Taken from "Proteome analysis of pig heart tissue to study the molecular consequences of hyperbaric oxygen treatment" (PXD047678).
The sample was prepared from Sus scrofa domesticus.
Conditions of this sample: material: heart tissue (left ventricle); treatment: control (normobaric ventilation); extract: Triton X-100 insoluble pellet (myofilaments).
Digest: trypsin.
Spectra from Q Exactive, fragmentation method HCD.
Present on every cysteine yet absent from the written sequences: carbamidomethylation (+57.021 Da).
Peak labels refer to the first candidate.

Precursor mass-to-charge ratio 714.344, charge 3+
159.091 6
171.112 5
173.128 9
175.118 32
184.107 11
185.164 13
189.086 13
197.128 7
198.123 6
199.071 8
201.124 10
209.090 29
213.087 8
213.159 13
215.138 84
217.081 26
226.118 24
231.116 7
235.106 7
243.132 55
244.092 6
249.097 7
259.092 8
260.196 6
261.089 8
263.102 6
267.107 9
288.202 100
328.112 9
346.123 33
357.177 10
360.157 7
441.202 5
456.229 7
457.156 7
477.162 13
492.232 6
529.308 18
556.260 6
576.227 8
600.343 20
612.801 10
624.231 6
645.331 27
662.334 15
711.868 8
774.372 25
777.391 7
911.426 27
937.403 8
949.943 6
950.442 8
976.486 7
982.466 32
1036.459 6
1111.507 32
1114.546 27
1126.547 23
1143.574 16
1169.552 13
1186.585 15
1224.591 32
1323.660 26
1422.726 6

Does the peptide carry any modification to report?
None.

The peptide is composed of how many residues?
It has 19 residues.

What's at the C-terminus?
R, that is, arginine.

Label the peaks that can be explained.
175.118 y1 +R, 288.202 y2 +I, 645.331 y6, 774.372 y7 +E, 911.426 y8 +H, 982.466 y9 +A, 1111.507 y10 +E, 556.260 y10 2+, 1224.591 y11 +L, 612.801 y11 2+, 1323.660 y12 +V, 662.334 y12 2+, 1422.726 y13 +V, 711.868 y13 2+, 777.391 y14 2+ +M, 949.943 y17 2+ +SEE, 243.132 b2 +LE, 215.138 a2, 185.164 internal VL-CO, 189.086 internal ES-CO, 199.071 internal ES-H2O, 213.159 internal VL, 217.081 internal ES, 231.116 internal MV, 249.097 internal HE-H2O, 259.092 internal EE, 261.089 internal EM, 267.107 internal HE, 328.112 internal ESE-H2O, 346.123 internal ESE, 360.157 internal EMV, 477.162 internal SEEM, 950.442 y17 2+ isotope

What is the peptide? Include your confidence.
LESEEMVVLEAHEGQGDIR
Posterior probability: 0.99

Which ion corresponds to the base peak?
The m/z 288.202 peak is y2, meaning the last 2 residues (IR), charge 1+.

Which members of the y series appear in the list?
y1, y2, y6, y7, y8, y9, y10, y11, y12, y13, y14 and y17.

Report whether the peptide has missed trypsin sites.
None present.